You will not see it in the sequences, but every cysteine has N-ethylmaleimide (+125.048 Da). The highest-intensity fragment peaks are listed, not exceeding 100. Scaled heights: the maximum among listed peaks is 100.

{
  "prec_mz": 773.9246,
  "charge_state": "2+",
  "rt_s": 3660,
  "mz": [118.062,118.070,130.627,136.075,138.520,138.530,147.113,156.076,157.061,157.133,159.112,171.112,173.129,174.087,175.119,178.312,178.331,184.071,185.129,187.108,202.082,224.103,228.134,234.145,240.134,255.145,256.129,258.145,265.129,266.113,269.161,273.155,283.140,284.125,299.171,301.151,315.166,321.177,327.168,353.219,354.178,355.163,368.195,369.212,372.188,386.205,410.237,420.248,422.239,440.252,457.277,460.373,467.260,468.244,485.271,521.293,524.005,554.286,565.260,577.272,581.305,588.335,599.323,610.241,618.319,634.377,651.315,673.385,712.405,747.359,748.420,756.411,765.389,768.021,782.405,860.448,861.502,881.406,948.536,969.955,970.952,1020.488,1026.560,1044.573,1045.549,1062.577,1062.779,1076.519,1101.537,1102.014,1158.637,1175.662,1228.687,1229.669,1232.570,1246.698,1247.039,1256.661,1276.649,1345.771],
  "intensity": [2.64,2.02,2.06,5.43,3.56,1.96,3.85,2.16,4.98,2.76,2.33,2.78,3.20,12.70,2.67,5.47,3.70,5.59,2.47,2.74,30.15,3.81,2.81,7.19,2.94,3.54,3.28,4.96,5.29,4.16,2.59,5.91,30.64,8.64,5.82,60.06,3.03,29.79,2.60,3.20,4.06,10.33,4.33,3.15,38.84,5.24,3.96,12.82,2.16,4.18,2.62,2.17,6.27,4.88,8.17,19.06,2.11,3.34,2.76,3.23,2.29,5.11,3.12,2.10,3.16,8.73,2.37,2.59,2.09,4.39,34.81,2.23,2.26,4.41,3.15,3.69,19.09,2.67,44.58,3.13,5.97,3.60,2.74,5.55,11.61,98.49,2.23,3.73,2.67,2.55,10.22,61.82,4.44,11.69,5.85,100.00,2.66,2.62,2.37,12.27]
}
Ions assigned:
m/z 147.113: y1 +K
m/z 234.145: y2 +S
m/z 321.177: y3 +S
m/z 420.248: y4 +V
m/z 521.293: y5 +T
m/z 634.377: y6 +L
m/z 748.420: y7 +N
m/z 861.502: y8 +I
m/z 948.536: y9 +S
m/z 1062.577: y10 +N
m/z 1175.662: y11 +L
m/z 588.335: y11^2
m/z 1246.698: y12 +A
m/z 1345.771: y13 +V
m/z 673.385: y13^2
m/z 202.082: b2 +NS
m/z 301.151: b3 +V
m/z 372.188: b4 +A
m/z 485.271: b5 +L
m/z 1026.560: b10
m/z 1044.573: y10-18
m/z 1045.549: y10-17
m/z 1158.637: y11-17
m/z 1228.687: y12-18
m/z 1229.669: y12-17
m/z 184.071: b2-18
m/z 283.140: b3-18
m/z 284.125: b3-17
m/z 354.178: b4-18
m/z 355.163: b4-17
m/z 467.260: b5-18
m/z 468.244: b5-17
m/z 581.305: b6-18
m/z 782.405: b8-17
m/z 174.087: a2
m/z 273.155: a3
m/z 457.277: a5
m/z 157.133: int(AL-28)
m/z 159.112: int(SV-28)
m/z 171.112: int(VA)
m/z 185.129: int(AL)
m/z 187.108: int(SV)
m/z 228.134: int(LN)
m/z 240.134: int(SVA-18)
m/z 258.145: int(SVA)
m/z 299.171: int(ALN)
m/z 315.166: int(LNS)
m/z 386.205: int(ALNS)
Candidate: NSVALNSINLTVSSK
Confidence: 0.99
Alternative assignments: nothing close
Formula: C65H115N19O24
Monoisotopic mass: 1545.8362 Da
Cleavages seen: 13 of 14
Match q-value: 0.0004
Neutral mass: 1545.835 Da
Order not shown by the fragments: N1-S2

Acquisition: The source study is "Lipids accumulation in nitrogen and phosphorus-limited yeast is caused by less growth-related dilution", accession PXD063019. The study covers Yarrowia lipolytica and Rhodotorula toruloides. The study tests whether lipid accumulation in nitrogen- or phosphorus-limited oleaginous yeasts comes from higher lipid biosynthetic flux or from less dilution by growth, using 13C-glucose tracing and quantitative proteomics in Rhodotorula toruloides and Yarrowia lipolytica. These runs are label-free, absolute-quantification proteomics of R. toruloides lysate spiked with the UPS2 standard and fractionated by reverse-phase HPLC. Sample details: strain: IFO0880; material: cells; method: label-free data-dependent acquisition, Orbitrap Fusion Lumos. The proteins had been digested by trypsin. Which fragmentation method? HCD.